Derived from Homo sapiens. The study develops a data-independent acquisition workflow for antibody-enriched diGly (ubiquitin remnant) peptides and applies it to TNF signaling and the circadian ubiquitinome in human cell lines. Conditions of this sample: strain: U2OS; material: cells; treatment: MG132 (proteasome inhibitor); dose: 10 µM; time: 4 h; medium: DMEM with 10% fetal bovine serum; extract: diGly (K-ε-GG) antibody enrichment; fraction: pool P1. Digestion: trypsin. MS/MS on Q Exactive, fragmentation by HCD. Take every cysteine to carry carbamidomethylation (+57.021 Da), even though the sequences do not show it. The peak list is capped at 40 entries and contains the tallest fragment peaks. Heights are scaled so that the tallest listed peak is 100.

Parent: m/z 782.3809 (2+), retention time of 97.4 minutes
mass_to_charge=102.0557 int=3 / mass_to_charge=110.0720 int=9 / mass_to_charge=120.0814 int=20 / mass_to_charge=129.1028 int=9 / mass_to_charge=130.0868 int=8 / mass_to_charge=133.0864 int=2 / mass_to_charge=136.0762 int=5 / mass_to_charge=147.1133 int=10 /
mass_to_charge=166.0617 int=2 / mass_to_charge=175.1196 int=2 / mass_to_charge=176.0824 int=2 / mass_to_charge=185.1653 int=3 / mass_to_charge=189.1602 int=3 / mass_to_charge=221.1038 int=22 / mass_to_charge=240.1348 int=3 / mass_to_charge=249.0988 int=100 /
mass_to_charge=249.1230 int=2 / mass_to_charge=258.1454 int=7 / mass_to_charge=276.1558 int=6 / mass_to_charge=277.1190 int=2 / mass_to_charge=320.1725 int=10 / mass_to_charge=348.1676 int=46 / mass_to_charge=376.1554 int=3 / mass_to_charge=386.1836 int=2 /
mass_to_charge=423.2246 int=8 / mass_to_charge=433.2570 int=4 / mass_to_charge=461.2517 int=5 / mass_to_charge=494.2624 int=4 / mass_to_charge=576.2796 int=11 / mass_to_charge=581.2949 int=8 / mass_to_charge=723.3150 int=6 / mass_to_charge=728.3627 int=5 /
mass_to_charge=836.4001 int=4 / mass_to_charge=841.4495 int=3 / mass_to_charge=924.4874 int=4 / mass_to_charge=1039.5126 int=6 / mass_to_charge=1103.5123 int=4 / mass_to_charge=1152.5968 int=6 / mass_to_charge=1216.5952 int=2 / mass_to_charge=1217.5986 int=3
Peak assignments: 147.1133 -> y1 +K; 276.1558 -> y2 +E; 423.2246 -> y3 +F; 494.2624 -> y4 +A; 581.2949 -> y5 +S; 728.3627 -> y6 +F; 841.4495 -> y7 +L; 1103.5123 -> y9 +DM(ox); 1216.5952 -> y10 +L; 249.0988 -> b2 +(pyro)-QH; 348.1676 -> b3 +V; 461.2517 -> b4 +L; 576.2796 -> b5 +D; 723.3150 -> b6 +M(ox); 836.4001 -> b7 +L; 129.1028 -> y1-H2O; 130.0868 -> y1-NH3; 258.1454 -> y2-H2O; 924.4874 -> y8-CH4SO; 1039.5126 -> y9-CH4SO; 1152.5968 -> y10-CH4SO; 221.1038 -> a2; 320.1725 -> a3; 433.2570 -> a4; 249.1230 -> internal FE-CO; 277.1190 -> internal FE; 376.1554 -> internal LDM(ox); 102.0557 -> imm(E); 110.0720 -> imm(H); 120.0814 -> imm(F); 1217.5986 -> y10 M+1
Candidates:
- (pyro)-QHVLDM(ox)LFSAFEK: very high
PTMs: cyclisation to pyroglutamate on the N-terminus and oxidation on M6; Chemical formula: C72H106N16O21S; Calculated mass: 1562.7439 Da; Precursor error: +2.1 ppm; Share of listed intensity explained: 93%; Cleavages seen: 11 of 12; Protein match: General transcription factor IIF subunit 2 (GTF2F2, P13984); Position in protein: 181-193; Protein's organism: Homo sapiens; Order not fixed by the main ion series: Q1-H2